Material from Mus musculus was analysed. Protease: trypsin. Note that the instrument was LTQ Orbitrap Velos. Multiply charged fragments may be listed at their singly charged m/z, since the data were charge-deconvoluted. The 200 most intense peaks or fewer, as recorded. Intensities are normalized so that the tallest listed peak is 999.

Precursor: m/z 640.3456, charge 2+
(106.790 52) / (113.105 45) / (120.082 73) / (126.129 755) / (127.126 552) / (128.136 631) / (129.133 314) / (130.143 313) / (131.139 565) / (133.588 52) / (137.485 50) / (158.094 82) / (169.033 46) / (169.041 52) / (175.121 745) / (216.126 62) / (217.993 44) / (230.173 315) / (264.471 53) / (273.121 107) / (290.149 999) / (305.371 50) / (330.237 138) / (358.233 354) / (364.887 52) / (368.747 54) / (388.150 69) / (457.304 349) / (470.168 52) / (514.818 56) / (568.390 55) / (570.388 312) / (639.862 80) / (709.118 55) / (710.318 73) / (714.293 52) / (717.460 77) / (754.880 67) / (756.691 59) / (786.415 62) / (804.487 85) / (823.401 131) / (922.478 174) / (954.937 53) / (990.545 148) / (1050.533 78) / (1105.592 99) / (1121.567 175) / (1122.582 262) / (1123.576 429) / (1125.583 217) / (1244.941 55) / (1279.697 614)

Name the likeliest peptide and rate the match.
[TMT6plex]-QVLFSADDR
Posterior probability: 99%
Not ruled out: none close

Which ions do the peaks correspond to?
120.082 -> imm. F, 126.129 -> tag reporter, 127.126 -> tag reporter, 128.136 -> tag reporter, 129.133 -> tag reporter, 130.143 -> tag reporter, 131.139 -> tag reporter, 158.094 -> y1-NH3, 175.121 -> y1, 230.173 -> tag ion, 273.121 -> y2-NH3, 290.149 -> y2, 330.237 -> a1, 358.233 -> b1, 388.150 -> y3-NH3, 457.304 -> b2, 570.388 -> b3, 710.318 -> y6, 717.460 -> b4, 804.487 -> b5, 823.401 -> y7, 922.478 -> y8, 990.545 -> b7, 1105.592 -> b8, 1279.697 -> precursor

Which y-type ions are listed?
y1, y2, y6, y7 and y8.

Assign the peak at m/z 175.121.
The peak at m/z 175.121 is assigned to y1, which represents the last residue (R), charge 1+.

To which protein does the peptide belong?
Fructose-bisphosphate aldolase C (Aldoc, P05063), residues 61 to 69.

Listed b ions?
b1, b2, b3, b4, b5, b7 and b8.